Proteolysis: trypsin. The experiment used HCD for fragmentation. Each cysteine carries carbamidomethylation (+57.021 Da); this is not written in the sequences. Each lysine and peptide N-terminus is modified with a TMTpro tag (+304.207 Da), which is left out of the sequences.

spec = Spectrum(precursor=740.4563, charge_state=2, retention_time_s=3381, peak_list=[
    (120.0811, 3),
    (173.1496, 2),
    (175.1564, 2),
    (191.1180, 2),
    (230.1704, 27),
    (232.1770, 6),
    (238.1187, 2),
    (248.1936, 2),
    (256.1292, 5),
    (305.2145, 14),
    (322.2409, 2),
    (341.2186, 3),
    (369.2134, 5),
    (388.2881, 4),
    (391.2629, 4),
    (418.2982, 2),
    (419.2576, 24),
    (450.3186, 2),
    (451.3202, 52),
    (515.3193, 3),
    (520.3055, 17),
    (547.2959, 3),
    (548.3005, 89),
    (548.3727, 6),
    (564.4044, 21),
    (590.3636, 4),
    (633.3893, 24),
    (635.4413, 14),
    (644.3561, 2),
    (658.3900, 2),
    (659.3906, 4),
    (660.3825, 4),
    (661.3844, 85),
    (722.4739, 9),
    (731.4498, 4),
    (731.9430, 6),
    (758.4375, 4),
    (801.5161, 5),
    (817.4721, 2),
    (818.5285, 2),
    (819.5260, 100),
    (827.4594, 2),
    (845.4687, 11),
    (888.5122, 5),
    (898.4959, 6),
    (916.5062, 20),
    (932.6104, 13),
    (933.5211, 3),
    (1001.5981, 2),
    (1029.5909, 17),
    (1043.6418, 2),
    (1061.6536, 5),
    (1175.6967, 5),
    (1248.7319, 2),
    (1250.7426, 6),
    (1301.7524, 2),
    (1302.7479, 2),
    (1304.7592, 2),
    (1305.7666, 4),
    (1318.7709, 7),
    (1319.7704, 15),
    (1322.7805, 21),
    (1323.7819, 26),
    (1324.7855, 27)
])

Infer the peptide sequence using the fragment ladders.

Neutral mass 1478.898 Da (precursor m/z 740.4563, 2+).

y-ion series, C-terminus onward, starting at 19.018 (water plus a proton):
y1 451.3202: +432.3024 = K(+304.21)
y2 564.4044: +113.0842 = L/I
y3 635.4413: +71.0369 = A
y4 722.4739: +87.0326 = S
y5 819.5260: +97.0521 = P
y6 932.6104: +113.0844 = L/I
y7 1061.6536: +129.0432 = E
Gap between the last y ion and the whole peptide (MH+): 418.25 = N with the terminal +304.21

b series, N-terminal residue first, counted from a proton (1.007):
b1 419.2576: +418.2503 = N with the terminal +304.21
b2 548.3005: +129.0429 = E
b3 661.3844: +113.0839 = L/I
b4 758.4375: +97.0531 = P
b5 845.4687: +87.0312 = S
b6 916.5062: +71.0375 = A
b7 1029.5909: +113.0847 = L/I
From: last b ion; to: whole peptide (MH+ - H2O); difference: 432.30 = K(+304.21)

Peptide match NELPSAIK; calc. mass 1478.895 Da. The masses do not tell L from I, so that choice is not read from the ladders.

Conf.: confident
Annotated peaks:
238.1187,int PSA-H2O
256.1292,int PSA
305.2145,tag ion
369.2134,int LPSA
391.2629,a1
419.2576,b1
451.3202,y1
520.3055,a2
548.3005,b2
564.4044,y2
633.3893,a3
635.4413,y3
644.3561,b3-NH3
661.3844,b3
722.4739,y4
731.4498,precursor-H2O++
731.9430,precursor-NH3++
758.4375,b4
801.5161,y5-H2O
817.4721,a5
819.5260,y5
827.4594,b5-H2O
845.4687,b5
888.5122,a6
898.4959,b6-H2O
916.5062,b6
932.6104,y6
1001.5981,a7
1029.5909,b7
1043.6418,y7-H2O
1061.6536,y7